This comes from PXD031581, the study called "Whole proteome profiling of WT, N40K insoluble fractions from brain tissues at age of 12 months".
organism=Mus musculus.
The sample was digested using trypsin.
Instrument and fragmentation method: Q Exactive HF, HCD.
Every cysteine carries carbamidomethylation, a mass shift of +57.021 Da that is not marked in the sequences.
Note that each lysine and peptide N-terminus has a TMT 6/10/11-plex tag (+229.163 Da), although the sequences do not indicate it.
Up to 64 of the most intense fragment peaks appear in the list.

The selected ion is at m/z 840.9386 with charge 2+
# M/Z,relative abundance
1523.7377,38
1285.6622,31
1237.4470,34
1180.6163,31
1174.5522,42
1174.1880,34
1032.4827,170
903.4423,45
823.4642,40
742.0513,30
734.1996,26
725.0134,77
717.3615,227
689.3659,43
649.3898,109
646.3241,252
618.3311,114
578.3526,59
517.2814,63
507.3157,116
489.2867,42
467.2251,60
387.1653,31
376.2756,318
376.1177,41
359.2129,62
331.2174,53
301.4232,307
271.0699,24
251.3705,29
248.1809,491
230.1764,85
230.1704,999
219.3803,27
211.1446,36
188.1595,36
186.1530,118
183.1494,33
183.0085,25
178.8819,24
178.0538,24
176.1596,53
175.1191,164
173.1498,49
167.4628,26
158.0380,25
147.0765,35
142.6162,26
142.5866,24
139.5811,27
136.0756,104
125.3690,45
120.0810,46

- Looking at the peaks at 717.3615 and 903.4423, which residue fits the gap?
  Observed difference: 186.0808. Matching residue: tryptophan (W). Residue mass: 186.0793.

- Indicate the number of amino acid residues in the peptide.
  Residues: 11.

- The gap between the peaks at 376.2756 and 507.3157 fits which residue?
  The step is 131.0401; methionine (M) has residue mass 131.0405 and matches it.

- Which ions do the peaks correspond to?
  m/z 376.28: y1
m/z 507.32: y2
m/z 578.35: y3
m/z 649.39: y4
m/z 359.21: b1
m/z 517.28: b3
m/z 646.32: b4
m/z 717.36: b5
m/z 903.44: b6
m/z 1032.48: b7
m/z 1174.55: b9
m/z 331.22: a1
m/z 489.29: a3
m/z 618.33: a4
m/z 689.37: a5
m/z 387.17: internal EAW
m/z 230.17: cleaved tag

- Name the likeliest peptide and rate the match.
  1. EGTEAWEAAMK | 0.99

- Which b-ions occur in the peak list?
  b1, b3, b4, b5, b6, b7 and b9.

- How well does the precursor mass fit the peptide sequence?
  The calculated m/z equals 840.9370; accordingly, the error equals +1.9 ppm.

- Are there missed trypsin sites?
  No.